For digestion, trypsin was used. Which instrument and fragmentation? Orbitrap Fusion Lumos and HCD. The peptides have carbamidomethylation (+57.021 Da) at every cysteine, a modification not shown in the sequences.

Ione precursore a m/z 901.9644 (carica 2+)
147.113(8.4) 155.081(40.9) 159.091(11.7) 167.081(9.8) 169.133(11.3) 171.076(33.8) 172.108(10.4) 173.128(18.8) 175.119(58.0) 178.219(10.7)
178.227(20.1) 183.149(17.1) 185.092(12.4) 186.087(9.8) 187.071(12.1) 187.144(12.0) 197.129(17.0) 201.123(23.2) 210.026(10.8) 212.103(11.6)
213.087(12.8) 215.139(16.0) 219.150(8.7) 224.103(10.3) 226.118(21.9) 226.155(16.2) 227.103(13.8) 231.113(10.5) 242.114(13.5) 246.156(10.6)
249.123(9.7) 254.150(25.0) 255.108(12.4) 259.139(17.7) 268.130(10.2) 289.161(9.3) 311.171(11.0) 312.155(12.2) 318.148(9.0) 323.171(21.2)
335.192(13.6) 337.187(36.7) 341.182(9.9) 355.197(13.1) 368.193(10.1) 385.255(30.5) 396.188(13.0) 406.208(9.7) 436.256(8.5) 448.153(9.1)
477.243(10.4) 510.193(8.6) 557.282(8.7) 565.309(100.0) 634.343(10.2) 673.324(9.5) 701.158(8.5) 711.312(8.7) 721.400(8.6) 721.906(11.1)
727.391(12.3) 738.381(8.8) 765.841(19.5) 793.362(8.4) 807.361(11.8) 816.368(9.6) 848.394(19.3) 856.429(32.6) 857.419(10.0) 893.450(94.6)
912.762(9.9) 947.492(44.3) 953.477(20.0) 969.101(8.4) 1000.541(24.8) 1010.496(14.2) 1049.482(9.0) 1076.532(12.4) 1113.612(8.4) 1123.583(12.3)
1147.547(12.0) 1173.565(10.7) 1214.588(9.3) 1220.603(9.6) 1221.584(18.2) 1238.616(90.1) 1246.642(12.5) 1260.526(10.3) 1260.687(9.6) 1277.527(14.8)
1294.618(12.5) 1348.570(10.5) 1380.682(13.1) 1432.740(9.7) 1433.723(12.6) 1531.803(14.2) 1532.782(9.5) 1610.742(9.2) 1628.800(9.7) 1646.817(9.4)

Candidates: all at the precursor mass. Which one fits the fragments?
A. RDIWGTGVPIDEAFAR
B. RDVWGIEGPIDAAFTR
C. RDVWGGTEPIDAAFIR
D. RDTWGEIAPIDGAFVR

(B)

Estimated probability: 0.99
Peak identities: {"159.091": "imm(W)", "175.119": "y1", "255.108": "b2-NH3", "259.139": "y2-NH3", "406.208": "y3-NH3", "477.243": "y4-NH3", "557.282": "b4", "565.309": "y5", "727.391": "b6", "856.429": "b7", "893.450": "precursor-NH3++", "947.492": "y9", "1010.496": "b9", "1076.532": "y10", "1123.583": "b10", "1220.603": "b11-H2O", "1221.584": "b11-NH3", "1238.616": "b11", "1246.642": "y12", "1380.682": "b13", "1531.803": "y14", "1628.800": "b15", "1646.817": "y15"}